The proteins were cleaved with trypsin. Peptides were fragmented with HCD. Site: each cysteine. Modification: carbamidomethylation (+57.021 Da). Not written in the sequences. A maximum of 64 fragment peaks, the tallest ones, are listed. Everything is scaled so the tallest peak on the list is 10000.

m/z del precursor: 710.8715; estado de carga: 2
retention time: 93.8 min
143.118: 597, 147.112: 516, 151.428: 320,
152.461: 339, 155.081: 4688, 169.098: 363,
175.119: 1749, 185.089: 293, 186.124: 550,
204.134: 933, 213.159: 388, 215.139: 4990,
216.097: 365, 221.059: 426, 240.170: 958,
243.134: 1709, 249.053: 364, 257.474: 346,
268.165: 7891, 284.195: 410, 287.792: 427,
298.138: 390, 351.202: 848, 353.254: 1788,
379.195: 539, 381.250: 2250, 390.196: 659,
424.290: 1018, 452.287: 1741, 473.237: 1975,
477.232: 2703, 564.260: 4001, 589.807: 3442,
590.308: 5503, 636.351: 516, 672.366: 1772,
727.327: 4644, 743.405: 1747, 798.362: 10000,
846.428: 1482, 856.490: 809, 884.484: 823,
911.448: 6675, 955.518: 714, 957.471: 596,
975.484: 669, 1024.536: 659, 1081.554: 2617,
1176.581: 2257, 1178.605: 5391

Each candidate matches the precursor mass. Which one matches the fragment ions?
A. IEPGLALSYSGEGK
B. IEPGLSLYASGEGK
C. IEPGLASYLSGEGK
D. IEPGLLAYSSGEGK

D, which is IEPGLLAYSSGEGK. The number of matched b and y ions is 11 for A, 10 for B, 11 for C and 13 for D.

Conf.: 99%
Peaks accounted for:
147.112	y1
155.081	internal-PG
186.124	y2-H2O
204.134	y2
215.139	a2
243.134	b2
268.165	internal-PGL
284.195	internal-GLL
379.195	b4-H2O
381.250	internal-PGLL
390.196	y4
452.287	internal-PGLLA
477.232	y5
564.260	y6
589.807	y12^2
727.327	y7
798.362	y8
911.448	y9
1024.536	y10
1081.554	y11
1178.605	y12